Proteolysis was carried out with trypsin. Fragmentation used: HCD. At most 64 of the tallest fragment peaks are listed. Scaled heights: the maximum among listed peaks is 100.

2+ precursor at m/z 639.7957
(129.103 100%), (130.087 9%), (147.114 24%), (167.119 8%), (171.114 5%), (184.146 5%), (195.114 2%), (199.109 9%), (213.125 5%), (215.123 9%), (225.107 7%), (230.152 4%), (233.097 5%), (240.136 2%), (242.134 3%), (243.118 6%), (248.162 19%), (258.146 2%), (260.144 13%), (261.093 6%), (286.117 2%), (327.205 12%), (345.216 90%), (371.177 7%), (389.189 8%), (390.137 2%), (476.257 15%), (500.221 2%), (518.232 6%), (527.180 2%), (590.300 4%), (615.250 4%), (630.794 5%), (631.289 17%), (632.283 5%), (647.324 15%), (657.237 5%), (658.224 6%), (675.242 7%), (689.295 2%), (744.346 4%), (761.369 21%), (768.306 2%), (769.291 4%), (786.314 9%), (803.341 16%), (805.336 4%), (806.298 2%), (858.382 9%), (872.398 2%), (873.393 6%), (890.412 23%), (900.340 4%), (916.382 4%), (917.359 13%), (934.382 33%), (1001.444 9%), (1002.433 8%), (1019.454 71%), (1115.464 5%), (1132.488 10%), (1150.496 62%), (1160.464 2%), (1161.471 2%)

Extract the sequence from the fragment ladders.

Neutral mass 1277.577 Da (precursor m/z 639.7957, 2+).

y series, read from the C-terminus, beginning at water plus a proton (19.018):
y1 147.114: +128.096 = K
y2 248.162: +101.048 = T
y3 345.216: +97.054 = P
y4 476.257: +131.041 = M
y5 590.300: +114.043 = N
y6 647.324: +57.024 = G
y7 761.369: +114.045 = N
y8 890.412: +129.043 = E
y9 1019.454: +129.042 = E
y10 1150.496: +131.042 = M
Step from the final y ion to the whole peptide (MH+): 128.09 = K

b series, read from the N-terminus, starting from a proton (1.007):
b2 260.144: +259.137 = maybe K + M; order not shown
b3 389.189: +129.045 = E
b4 518.232: +129.043 = E
b6 689.295: +171.063 = maybe G + N; order not shown
b7 803.341: +114.046 = N
b8 934.382: +131.041 = M
b10 1132.488: +198.106 = maybe P + T; order not shown
Subtracting water and the last b ion from MH+: 128.09 = K

It matches KMEENGNMPTK, which is 1277.574 Da by calculation.

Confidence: high, 99%
Ions assigned: y1-H2O (129.103), y3 (345.216), y9 (1019.454), y10 (1150.496), b8 (934.382), y1 (147.114), y8 (890.412), y7 (761.369), y2 (248.162), prec-NH3²⁺ (631.289), b7 (803.341), y4 (476.257), y6 (647.324), b8-NH3 (917.359), b2 (260.144), y3-H2O (327.205), b10 (1132.488), y1-NH3 (130.087), b7-NH3 (786.314), y9-H2O (1001.444), int PT (199.109), y9-NH3 (1002.433), b3 (389.189), b3-H2O (371.177), int ME (261.093), b4 (518.232), b2-NH3 (243.118), int PT-CO (171.114), prec-H2O²⁺ (630.794), b10-NH3 (1115.464), int ME-CO (233.097), y2-H2O (230.152), y7-NH3 (744.346), y5 (590.300), b5-NH3 (615.250), b2-H2O (242.134), int MEE (390.137), int NGN (286.117), y8-H2O (872.398), b4-H2O (500.221), b6 (689.295)